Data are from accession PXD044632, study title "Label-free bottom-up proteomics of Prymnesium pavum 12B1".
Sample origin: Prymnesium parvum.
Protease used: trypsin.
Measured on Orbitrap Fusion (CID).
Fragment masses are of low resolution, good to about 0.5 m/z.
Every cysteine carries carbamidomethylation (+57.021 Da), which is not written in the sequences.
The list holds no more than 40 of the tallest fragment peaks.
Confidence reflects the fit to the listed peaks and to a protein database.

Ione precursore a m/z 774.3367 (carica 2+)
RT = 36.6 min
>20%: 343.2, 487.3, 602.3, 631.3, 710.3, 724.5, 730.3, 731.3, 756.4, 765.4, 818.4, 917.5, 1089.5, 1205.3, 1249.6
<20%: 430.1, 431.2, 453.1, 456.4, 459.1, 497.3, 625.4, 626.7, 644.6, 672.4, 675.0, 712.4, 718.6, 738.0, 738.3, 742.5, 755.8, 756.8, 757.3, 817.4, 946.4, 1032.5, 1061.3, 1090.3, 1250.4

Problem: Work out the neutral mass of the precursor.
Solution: Taking the proton mass 1.00728 off the m/z and then multiplying by 2 gives 1546.659 Da.

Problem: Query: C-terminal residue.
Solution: R, arginine.

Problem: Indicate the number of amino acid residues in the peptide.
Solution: 16 residues.

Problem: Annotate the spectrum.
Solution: {"y3": 343.2, "y4": 430.1, "a5": 431.2, "y5": 487.3, "y6": 602.3, "y12(2+)": 625.4, "b7": 631.3, "y13(2+)": 675.0, "y14(2+)": 710.3, "b8-H2O": 712.4, "b8": 730.3, "parent-H2O(2+)": 765.4, "b9": 817.4, "y8": 818.4, "y9": 917.5, "b10": 946.4, "y10": 1032.5, "b11": 1061.3, "y11": 1089.5, "y11 M+1": 1090.3, "b13": 1205.3, "y12": 1249.6, "y12 M+1": 1250.4}

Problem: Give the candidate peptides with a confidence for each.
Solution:
#1 GAAVCGDVSEDGSPAR (confident)

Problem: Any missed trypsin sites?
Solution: None.

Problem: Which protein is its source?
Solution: Profilin (AB1Y20_006417, A0AB34ICQ2), residues 105 to 120.